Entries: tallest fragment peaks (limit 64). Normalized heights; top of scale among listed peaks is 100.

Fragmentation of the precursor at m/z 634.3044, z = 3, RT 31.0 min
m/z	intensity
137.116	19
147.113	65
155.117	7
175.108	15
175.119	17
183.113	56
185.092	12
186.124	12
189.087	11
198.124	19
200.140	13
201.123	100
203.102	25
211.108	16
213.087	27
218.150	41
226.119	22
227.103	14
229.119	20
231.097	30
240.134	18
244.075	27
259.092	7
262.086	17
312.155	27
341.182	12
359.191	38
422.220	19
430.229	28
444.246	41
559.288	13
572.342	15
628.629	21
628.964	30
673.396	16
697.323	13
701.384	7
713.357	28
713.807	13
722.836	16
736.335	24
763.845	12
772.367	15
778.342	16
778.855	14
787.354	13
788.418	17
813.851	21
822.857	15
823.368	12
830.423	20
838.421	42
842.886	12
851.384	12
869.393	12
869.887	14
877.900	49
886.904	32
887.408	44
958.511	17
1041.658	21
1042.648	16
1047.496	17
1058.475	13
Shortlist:
  KAEGEREEEGRAEAPDK, 0.90
Mass error: -0.5 ppm; Backbone bonds with an ion: 6 of 16; Protein: Microtubule-associated protein 1A (MAP1A, P78559); Position in protein: 1911-1927; Precursor neutral mass: 1899.891 Da; Stretches of unproven order: E3-E9, G10-E13, P15-D16
Fragment annotation:
y1: 147.11
b2-NH3: 183.11
b4-NH3^2: 185.09
b2: 200.14
b3-NH3: 312.16
y3-H2O: 341.18
y3: 359.19
y8^2: 422.22
y4: 430.23
precursor-NH3^3: 628.63
precursor-NH3^3 M+1: 628.96
b13^2: 736.34
y14-NH3^2: 778.34
y15^2: 851.38
b16-NH3^2: 869.39
b16-NH3^2 M+1: 869.89
b16^2: 877.90
y16^2: 886.90
y16^2 M+1: 887.41
b9: 1058.48

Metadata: The analysed material came from Homo sapiens. Recorded for this sample: material: eutopic endometrial stromal cells; clinical group: control (no endometriosis); method: SILAC spike-in standard, Q Exactive LC-MS/MS. Proteins were subjected to digestion with trypsin. Tandem mass spectra were obtained by HCD.